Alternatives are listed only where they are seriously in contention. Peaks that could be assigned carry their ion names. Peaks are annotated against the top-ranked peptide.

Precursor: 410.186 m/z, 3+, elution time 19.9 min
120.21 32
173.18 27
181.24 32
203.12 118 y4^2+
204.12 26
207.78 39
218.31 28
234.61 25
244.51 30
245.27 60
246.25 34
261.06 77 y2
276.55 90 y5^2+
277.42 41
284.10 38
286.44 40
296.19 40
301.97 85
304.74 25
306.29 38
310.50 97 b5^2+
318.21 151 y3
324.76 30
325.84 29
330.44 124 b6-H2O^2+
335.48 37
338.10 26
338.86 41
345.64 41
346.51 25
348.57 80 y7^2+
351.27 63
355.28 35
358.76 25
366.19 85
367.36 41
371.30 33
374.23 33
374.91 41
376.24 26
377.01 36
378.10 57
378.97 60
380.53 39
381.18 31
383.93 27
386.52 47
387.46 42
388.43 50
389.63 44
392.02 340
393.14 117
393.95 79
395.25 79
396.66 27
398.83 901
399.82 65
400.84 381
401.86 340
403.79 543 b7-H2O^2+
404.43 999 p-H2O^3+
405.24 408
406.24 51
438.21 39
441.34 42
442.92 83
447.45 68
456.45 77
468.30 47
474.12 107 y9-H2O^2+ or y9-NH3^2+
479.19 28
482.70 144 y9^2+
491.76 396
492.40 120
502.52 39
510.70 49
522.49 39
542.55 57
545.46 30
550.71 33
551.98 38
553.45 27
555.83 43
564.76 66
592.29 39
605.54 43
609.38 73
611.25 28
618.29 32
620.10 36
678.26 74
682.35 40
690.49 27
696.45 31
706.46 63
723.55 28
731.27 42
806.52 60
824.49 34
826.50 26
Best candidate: TYHMSGFSGNK, probability 0.99
Mods: none; Formula: C53H77N15O17S; Monoisotopic mass: 1227.5343 Da; Bonds covered: 7 of 10; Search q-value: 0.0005; Precursor neutral mass: 1227.536 Da; Stretches of unproven order: T1-Y2, H3-M4, N10-K11

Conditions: Sample conditions: medium: YCFA medium. Protein digestion was performed with trypsin. Fragmentation technique: CID. Fragments were measured at unit resolution, so match them within 0.5 m/z.